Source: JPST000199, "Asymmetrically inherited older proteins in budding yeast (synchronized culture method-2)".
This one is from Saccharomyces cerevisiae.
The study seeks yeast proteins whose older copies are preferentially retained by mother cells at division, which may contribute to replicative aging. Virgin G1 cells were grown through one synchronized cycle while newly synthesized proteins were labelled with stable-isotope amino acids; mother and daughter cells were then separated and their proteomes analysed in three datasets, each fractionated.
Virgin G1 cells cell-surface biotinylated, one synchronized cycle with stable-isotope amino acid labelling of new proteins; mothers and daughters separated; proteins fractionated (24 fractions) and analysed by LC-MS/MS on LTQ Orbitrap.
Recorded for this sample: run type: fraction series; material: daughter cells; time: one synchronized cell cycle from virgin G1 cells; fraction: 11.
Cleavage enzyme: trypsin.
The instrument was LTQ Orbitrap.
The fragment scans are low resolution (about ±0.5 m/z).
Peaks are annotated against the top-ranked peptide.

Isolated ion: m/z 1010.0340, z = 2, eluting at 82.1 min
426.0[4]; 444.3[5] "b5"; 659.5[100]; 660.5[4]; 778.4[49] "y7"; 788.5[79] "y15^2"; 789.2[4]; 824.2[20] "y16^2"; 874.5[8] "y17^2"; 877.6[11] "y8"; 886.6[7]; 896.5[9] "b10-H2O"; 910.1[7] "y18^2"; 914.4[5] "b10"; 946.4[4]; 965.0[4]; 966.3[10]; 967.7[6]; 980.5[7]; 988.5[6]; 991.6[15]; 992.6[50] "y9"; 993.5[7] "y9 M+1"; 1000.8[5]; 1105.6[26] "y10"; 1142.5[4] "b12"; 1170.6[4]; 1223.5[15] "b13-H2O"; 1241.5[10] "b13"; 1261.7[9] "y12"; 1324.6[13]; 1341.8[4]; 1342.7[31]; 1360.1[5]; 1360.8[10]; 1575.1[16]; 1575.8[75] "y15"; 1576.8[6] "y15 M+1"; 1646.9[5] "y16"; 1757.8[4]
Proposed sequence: VTATAPGC(+57.02)GVIDVLPNSVSR(+6.02) - 0.85 / anything else - 0.15
Modifications: carbamidomethylation on C8 and a heavy SILAC label on R20 | Calculated mass: 2018.0562 Da | Precursor error: -1.4 ppm | Intensity explained: 60% | Backbone bonds with an ion: 9 of 19 | Measured neutral mass: 2018.053 Da